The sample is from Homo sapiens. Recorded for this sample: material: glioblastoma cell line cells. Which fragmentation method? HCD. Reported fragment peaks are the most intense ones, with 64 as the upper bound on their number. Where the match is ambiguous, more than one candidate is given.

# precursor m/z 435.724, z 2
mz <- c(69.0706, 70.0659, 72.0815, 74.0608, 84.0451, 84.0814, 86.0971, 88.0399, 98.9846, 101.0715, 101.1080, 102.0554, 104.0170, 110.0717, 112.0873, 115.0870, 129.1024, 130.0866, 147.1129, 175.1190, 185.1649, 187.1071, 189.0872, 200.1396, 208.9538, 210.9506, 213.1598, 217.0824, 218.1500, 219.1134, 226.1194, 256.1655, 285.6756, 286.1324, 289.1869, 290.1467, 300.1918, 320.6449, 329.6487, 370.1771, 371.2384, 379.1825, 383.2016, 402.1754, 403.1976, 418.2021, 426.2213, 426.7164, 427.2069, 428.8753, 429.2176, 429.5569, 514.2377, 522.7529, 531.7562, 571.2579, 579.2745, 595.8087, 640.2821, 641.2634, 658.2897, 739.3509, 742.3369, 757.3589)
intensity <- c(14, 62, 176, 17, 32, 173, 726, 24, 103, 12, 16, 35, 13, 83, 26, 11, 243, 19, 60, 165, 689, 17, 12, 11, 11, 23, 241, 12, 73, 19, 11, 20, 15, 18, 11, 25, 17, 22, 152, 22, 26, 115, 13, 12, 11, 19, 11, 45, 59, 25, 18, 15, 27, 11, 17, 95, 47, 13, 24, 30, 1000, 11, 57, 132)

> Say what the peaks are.
imm V: 72.0815
imm L/I: 86.0971
imm D: 88.0399
imm H: 110.0717
imm R-NH3: 112.0873
y1: 175.1190
a2: 185.1649
int. VS: 187.1071
b2: 213.1598
y5++: 286.1324
y2: 290.1467
b3: 300.1918
y6-H2O++: 320.6449
y6++: 329.6487
y7-H2O++: 370.1771
y7++: 379.1825
precursor-H2O++: 426.7164
y3: 427.2069
y4: 514.2377
y5: 571.2579
y6-H2O: 640.2821
y6-NH3: 641.2634
y6: 658.2897
y7-H2O: 739.3509
y7: 757.3589

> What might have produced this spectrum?
IVSGSHDR - near certain

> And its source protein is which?
Autophagy-related protein 16-1 (ATG16L1, Q676U5), residues 423 to 430.

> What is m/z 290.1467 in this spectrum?
The annotation at m/z 290.1467 is y2, which stands for the last 2 residues (DR), charge 1+.